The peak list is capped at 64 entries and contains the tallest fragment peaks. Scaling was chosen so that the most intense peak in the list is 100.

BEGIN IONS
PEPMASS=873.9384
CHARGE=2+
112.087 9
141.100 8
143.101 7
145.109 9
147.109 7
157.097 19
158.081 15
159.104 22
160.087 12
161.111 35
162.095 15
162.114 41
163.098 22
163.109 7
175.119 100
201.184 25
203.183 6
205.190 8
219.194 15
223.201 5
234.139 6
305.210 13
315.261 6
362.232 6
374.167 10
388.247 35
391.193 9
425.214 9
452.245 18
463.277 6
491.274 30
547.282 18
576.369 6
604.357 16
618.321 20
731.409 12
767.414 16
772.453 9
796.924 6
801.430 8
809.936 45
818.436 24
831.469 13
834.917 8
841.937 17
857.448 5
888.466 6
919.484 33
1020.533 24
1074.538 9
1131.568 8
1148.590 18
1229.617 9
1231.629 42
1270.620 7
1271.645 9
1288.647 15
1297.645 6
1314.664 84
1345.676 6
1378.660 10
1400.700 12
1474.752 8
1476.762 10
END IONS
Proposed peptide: (+304.21)-M(+15.99)M(+15.99)QTTSIAGVTDR
Assignment confidence: confident, 99%
Chemical formula: C63[13C]7H123N20[15N]O26S2
Calculated mass: 1745.8595 Da
Precursor error: +1.6 ppm
Intensity explained: 35%
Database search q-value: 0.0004
Protein match: TATA-binding protein interacting (TIP20) domain-containing protein (PTTT1_LOCUS8438, A0A8J9X1Z0)
Residues: 1044-1056
Protein's organism: Phaeodactylum tricornutum
Measured neutral mass: 1745.862 Da
Order not shown by the fragments: G9-V10, T11-D12
Identified fragments: 175.12 -> y(1); 391.19 -> y(3); 547.28 -> y(5); 618.32 -> y(6); 731.41 -> y(7); 818.44 -> y(8); 919.48 -> y(9); 1020.53 -> y(10); 1148.59 -> y(11); 452.25 -> b(1); 374.17 -> y(3)-NH3; 1131.57 -> y(11)-NH3; 1231.63 -> y(12)-CH4SO; 841.94 -> prec-CH4SO++; 112.09 -> Imm-R-NH3; 305.21 -> cleaved tag

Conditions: Origin (species): Phaeodactylum tricornutum. Recorded for this sample: material: cells. The digestion used trypsin. Instrument: LTQ Orbitrap Velos.